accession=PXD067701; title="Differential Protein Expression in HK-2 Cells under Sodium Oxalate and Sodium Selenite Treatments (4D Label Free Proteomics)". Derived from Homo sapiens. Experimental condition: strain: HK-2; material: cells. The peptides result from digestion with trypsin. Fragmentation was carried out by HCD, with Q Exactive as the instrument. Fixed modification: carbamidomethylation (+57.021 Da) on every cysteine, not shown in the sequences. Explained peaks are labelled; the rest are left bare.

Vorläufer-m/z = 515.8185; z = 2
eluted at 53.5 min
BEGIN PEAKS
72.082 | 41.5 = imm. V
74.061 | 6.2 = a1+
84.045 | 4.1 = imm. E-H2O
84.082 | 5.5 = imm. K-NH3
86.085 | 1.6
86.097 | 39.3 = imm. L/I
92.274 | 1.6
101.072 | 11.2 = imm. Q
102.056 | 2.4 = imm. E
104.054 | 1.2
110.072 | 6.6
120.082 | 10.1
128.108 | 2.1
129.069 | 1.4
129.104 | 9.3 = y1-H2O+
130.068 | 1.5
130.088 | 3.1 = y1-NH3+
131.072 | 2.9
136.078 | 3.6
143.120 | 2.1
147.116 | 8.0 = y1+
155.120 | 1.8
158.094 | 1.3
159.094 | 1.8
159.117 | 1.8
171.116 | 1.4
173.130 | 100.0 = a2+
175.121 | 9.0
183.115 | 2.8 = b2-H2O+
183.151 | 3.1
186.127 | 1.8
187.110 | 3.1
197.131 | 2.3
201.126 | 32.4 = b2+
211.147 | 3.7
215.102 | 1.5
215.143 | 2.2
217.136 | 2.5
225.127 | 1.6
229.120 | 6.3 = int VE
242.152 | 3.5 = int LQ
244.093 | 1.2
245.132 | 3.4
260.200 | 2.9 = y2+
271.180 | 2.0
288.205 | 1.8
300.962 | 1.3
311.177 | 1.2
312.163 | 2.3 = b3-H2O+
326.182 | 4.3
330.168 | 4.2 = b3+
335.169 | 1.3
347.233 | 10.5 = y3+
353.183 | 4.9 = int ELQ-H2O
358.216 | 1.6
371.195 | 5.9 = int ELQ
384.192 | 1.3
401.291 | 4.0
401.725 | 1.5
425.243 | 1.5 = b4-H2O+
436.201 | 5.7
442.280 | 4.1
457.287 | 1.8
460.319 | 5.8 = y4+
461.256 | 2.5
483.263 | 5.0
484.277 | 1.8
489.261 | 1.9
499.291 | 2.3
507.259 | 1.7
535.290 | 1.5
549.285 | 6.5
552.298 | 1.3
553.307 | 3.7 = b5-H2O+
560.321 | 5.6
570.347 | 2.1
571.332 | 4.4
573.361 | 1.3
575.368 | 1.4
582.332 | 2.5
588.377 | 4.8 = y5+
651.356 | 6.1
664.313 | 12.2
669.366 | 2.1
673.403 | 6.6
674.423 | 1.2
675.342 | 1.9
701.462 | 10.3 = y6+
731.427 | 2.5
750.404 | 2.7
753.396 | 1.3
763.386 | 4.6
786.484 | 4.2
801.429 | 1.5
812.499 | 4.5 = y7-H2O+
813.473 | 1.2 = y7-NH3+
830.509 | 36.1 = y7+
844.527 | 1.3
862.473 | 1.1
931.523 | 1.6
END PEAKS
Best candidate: TVELQISLK (very high, 99%)
PTMs: none
Calculated mass: 1029.6070 Da
Mass error: +15.0 ppm
Matched intensity: 65%
Bond coverage: 7 of 8
Protein's organism: Homo sapiens
Precursor neutral mass: 1029.622 Da